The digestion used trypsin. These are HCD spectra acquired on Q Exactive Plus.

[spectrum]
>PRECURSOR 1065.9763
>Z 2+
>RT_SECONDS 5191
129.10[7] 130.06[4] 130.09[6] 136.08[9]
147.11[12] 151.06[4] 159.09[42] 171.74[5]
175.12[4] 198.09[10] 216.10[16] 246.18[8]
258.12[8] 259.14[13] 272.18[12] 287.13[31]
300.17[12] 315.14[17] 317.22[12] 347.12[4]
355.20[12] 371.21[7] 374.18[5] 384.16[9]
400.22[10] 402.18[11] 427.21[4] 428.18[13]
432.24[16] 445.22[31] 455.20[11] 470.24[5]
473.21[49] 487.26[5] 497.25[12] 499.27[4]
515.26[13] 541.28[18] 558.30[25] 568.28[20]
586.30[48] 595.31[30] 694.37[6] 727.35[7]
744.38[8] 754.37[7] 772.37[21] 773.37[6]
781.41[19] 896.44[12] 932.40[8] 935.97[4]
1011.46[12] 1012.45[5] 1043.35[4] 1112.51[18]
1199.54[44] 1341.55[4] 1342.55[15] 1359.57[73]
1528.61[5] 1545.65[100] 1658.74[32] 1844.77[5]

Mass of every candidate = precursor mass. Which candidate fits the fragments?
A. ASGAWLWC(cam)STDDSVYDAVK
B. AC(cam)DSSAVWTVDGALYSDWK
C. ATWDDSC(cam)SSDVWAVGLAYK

A, i.e. ASGAWLWC(cam)STDDSVYDAVK.

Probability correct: 99%
Identified fragments:
129.10,y1-H2O
130.09,y1-NH3
136.08,Imm-Y
147.11,y1
159.09,Imm-W
198.09,b3-H2O
216.10,b3
246.18,y2
258.12,internal AW
259.14,a4
272.18,internal WL-CO
287.13,b4
300.17,internal WL
315.14,internal GAW
317.22,y3
347.12,internal WC(cam)
371.21,internal AWL
402.18,internal SGAW
432.24,y4
445.22,a5
455.20,b5-H2O
473.21,b5
558.30,a6
568.28,b6-H2O
586.30,b6
595.31,y5
694.37,y6
744.38,a7
754.37,b7-H2O
772.37,b7
781.41,y7
896.44,y8
932.40,b8
1011.46,y9
1112.51,y10
1199.54,y11
1341.55,y12-H2O
1342.55,y12-NH3
1359.57,y12
1545.65,y13
1658.74,y14